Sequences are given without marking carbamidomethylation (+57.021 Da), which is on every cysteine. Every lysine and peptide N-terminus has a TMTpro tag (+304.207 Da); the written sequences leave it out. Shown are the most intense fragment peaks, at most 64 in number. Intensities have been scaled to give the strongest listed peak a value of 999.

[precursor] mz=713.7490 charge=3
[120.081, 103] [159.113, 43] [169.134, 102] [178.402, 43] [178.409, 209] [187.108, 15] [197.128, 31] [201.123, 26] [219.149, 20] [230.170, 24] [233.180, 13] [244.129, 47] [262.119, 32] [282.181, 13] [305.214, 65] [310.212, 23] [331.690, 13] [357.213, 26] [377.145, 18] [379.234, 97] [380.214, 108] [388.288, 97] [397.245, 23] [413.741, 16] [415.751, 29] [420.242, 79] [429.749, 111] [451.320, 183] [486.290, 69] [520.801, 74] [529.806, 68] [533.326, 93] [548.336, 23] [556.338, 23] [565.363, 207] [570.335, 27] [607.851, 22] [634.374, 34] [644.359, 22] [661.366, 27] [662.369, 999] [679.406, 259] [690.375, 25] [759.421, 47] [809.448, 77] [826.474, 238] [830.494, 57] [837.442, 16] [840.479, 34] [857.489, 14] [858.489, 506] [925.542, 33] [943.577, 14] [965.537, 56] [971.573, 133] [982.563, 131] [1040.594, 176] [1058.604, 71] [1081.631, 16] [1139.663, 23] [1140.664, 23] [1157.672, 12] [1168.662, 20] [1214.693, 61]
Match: DLEPVLSVGVFNNK [very high, 99%]
PTMs: only the fixed ones | Molecular formula: C85[13C]14H161N19[15N]4O28 | Calculated mass: 2138.2233 Da | Matched intensity: 79% | Protein match: Torsin-1B (TOR1B, O14657) | Protein positions: 242-255 | Measured neutral mass: 2138.225 Da
Peak labels: 451.320 = y1 | 565.363 = y2 | 679.406 = y3 | 826.474 = y4 | 413.741 = y4 2+ | 925.542 = y5 | 982.563 = y6 | 1081.631 = y7 | 1168.662 = y8 | 420.242 = b1 | 533.326 = b2 | 662.369 = b3 | 759.421 = b4 | 858.489 = b5 | 971.573 = b6 | 1058.604 = b7 | 1157.672 = b8 | 1214.693 = b9 | 548.336 = y2-NH3 | 331.690 = y3-NH3 2+ | 809.448 = y4-NH3 | 965.537 = y6-NH3 | 644.359 = b3-H2O | 840.479 = b5-H2O | 1040.594 = b7-H2O | 1139.663 = b8-H2O | 634.374 = a3 | 830.494 = a5 | 943.577 = a6 | 159.113 = int SV-CO | 169.134 = int PV-CO | 187.108 = int SV | 197.128 = int PV | 201.123 = int LS | 244.129 = int SVG | 262.119 = int FN | 310.212 = int PVL | 357.213 = int LSVG | 397.245 = int PVLS | 120.081 = immonium F | 305.214 = intact tag | 1140.664 = b8-H2O 13C

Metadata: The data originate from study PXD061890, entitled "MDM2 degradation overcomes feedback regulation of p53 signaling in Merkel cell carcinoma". Sample species: Homo sapiens. For digestion, trypsin was used. Precursors were fragmented using HCD; instrument: Orbitrap Fusion Lumos.